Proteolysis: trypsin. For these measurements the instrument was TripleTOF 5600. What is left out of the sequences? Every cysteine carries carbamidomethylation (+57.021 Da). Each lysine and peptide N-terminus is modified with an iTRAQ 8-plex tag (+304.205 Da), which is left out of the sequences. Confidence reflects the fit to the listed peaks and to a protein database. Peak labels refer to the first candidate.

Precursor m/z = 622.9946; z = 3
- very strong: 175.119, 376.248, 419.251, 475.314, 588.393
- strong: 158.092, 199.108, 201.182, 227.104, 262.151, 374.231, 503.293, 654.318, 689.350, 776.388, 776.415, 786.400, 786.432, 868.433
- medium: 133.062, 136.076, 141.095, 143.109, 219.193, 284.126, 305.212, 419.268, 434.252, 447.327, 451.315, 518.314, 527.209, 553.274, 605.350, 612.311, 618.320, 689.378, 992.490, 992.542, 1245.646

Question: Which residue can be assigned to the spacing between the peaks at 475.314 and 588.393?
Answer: Peak-to-peak difference 113.079; matches leucine or isoleucine (L/I), residue mass 113.084.

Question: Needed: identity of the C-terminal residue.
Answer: Arginine (R)

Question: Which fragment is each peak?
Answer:
- b2, 475.314
- b1, 376.248
- b3, 588.393
- y1, 175.119
- y6, 654.318
- internal PE-CO, 199.108
- internal PE, 227.104
- y2, 262.151
- y1-NH3, 158.092
- intact tag, 305.212
- y5, 553.274
- a2, 447.327
- internal PEGQD, 527.209
- internal PEG, 284.126

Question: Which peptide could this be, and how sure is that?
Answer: AVLPEGQDVTSGFSR
Confidence: 99%
Other contenders: nothing close

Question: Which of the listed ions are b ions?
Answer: b1, b2 and b3.

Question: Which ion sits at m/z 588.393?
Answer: m/z 588.393 is identified as b3, representing the first 3 residues (AVL), charge 1+.

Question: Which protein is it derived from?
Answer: tRNA (guanine(37)-N1)-methyltransferase (TRMT5, A0ABI7YIM1), residues 186 to 200.